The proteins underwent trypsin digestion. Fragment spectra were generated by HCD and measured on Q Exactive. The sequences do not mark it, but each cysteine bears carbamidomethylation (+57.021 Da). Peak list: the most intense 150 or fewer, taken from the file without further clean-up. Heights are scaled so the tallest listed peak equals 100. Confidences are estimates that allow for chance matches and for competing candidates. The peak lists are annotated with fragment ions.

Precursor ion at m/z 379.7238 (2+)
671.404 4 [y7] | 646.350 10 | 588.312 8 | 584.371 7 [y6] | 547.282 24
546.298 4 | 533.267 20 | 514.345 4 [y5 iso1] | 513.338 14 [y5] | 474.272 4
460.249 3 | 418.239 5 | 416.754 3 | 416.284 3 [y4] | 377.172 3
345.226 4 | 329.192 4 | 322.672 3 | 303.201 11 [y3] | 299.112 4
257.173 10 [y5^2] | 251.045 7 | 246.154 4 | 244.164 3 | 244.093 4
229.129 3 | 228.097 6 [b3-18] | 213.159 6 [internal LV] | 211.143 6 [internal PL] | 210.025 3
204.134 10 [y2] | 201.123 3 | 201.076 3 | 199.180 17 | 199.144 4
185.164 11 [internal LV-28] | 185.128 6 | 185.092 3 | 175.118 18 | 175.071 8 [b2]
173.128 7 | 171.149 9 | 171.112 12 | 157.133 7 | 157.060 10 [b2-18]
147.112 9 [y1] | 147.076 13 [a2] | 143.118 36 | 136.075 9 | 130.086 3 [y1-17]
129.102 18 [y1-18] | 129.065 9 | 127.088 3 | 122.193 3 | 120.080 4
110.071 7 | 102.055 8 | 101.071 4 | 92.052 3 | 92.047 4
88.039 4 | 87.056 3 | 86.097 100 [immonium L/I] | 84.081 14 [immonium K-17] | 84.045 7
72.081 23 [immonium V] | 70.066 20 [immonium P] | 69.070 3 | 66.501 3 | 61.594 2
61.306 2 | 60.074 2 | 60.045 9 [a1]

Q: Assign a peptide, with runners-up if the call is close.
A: SSAPLVGK, probability 0.99

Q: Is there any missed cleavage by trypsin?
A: No missed cleavages.